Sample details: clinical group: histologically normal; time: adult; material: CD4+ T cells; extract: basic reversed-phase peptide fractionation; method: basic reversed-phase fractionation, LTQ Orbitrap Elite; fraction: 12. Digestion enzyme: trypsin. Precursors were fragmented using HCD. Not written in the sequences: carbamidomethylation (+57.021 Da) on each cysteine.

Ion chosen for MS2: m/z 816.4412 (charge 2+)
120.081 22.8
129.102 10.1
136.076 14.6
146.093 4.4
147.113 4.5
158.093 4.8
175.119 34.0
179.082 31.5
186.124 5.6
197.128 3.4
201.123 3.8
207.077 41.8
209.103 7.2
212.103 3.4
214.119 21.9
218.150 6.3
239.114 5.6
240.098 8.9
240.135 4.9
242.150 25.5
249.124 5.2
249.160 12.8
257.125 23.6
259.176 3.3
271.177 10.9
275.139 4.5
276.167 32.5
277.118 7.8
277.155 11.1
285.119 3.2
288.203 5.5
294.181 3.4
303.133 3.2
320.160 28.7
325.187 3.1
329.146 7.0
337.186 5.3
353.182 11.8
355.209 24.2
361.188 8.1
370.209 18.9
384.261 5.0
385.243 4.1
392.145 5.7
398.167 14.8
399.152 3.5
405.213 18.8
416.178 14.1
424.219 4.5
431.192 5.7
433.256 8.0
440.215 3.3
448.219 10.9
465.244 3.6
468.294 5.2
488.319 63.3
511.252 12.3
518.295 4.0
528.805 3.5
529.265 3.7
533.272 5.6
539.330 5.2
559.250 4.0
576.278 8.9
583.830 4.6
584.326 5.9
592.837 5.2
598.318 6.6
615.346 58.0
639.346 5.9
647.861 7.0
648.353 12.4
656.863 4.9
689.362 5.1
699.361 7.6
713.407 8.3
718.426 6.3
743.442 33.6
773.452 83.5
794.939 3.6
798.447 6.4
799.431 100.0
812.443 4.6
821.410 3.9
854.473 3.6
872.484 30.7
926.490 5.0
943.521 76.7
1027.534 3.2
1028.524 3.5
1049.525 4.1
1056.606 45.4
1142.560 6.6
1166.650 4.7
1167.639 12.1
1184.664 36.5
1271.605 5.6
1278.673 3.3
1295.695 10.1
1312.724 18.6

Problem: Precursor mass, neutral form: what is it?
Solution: The calculation (m/z − 1.00728) × 2 returns 1630.868 Da.

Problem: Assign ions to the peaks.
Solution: 136.08 Imm-Y, 158.09 y1-NH3, 175.12 y1, 179.08 a1, 207.08 b1, 242.15 internal-LQ, 257.13 internal-QQ, 276.17 y2, 320.16 b2, 370.21 internal-LQQ, 405.21 y3, 431.19 b3-NH3, 448.22 b3, 518.30 y4, 528.81 y9^2+, 559.25 b4-NH3, 576.28 b4, 583.83 y10-H2O^2+, 584.33 y10-NH3^2+, 592.84 y10^2+, 598.32 y5-NH3, 615.35 y5, 647.86 y11-H2O^2+, 648.35 y11-NH3^2+, 656.86 y11^2+, 689.36 b5, 713.41 y12^2+, 743.44 y6, 854.47 y7-H2O, 872.48 y7, 926.49 y8-NH3, 943.52 y8, 1056.61 y9, 1166.65 y10-H2O, 1167.64 y10-NH3, 1184.66 y10, 1295.70 y11-NH3, 1312.72 y11

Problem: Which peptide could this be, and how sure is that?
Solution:
1. (+43.01)-YLQQLAEKPLETR [99%]

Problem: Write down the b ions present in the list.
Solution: b1, b2, b3, b4 and b5.